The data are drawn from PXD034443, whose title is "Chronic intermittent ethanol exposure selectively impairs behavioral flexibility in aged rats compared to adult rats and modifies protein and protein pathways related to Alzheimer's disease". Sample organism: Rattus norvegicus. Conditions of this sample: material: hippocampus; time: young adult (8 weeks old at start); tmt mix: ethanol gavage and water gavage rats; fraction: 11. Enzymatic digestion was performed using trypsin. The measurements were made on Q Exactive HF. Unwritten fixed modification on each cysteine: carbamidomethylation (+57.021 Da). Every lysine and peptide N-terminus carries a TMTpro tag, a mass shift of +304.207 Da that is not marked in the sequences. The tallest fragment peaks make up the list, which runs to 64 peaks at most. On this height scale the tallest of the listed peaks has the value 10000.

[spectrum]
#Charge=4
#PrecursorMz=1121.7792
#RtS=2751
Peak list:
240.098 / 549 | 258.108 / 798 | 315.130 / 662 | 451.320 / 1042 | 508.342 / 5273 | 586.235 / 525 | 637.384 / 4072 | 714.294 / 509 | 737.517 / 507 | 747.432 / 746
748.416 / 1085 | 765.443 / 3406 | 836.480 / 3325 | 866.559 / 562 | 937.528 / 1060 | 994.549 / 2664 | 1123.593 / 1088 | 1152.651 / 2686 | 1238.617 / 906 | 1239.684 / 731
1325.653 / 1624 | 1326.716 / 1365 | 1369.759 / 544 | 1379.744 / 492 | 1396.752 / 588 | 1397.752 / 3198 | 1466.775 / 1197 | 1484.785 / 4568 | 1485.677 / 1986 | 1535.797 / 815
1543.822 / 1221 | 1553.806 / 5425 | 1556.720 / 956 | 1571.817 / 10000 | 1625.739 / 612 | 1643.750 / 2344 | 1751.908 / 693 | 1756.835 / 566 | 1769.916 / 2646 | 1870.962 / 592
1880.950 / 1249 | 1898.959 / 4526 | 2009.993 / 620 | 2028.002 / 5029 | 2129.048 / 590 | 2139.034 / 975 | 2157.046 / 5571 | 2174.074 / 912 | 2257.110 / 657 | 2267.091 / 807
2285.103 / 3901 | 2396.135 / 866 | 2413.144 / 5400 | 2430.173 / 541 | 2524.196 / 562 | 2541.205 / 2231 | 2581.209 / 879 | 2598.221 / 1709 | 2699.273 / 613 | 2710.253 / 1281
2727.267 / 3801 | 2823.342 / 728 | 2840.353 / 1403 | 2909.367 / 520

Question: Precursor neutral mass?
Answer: 4483.088 Da, the result of (m/z minus 1.00728) times 4.

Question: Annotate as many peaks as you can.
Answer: y1 +K (451.320) | y2 +G (508.342) | y3 +E (637.384) | y4 +Q (765.443) | y5 +A (836.480) | y6 +T (937.528) | y7 +G (994.549) | y8 +E (1123.593) | y9 +D (1238.617) | y10 +S (1325.653) | y11 +C (1485.677) | y12 +A (1556.720) | y13 +S (1643.750) | y14 +I (1756.835) | b1 +K (737.517) | b2 +E (866.559) | b6 (1152.651) | b7 +S (1239.684) | b8 +S (1326.716) | b9 +A (1397.752) | b10 +S (1484.785) | b11 +S (1571.817) | b13 +PT (1769.916) | b14 +E (1898.959) | b15 +E (2028.002) | b16 +E (2157.046) | b17 +Q (2285.103) | y4-H2O (747.432) | y4-NH3 (748.416) | y13-H2O (1625.739) | b9-H2O (1379.744) | b10-H2O (1466.775) | b11-H2O (1553.806) | b13-H2O (1751.908) | b14-H2O (1880.950) | b15-H2O (2009.993) | b16-H2O (2139.034) | b17-H2O (2267.091) | b18-H2O (2396.135) | b19-H2O (2524.196) | b20-H2O (2581.209) | b21-H2O (2710.253) | b22-H2O (2823.342) | a9 (1369.759) | a11 (1543.822) | a14 (1870.962) | a16 (2129.048) | a17 (2257.110) | int. EQ-H2O (240.098) | int. EQ (258.108) | int. EQG (315.130) | int. PTEEE (586.235) | int. PTEEEQ (714.294)

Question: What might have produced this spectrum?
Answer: {"KEGGGDSSASSPTEEEQEQGEISACSDEGTAQEGK": "almost certain, 99%"}

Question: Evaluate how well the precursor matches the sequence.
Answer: Expected m/z 1121.7791; deviation +0.1 ppm.

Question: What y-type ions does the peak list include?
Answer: y1, y2, y3, y4, y5, y6, y7, y8, y9, y10, y11, y12, y13 and y14.

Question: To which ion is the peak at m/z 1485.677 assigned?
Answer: The ion y11 gives the peak at m/z 1485.677; it corresponds to the last 11 residues (CSDEGTAQEGK), charge 1+.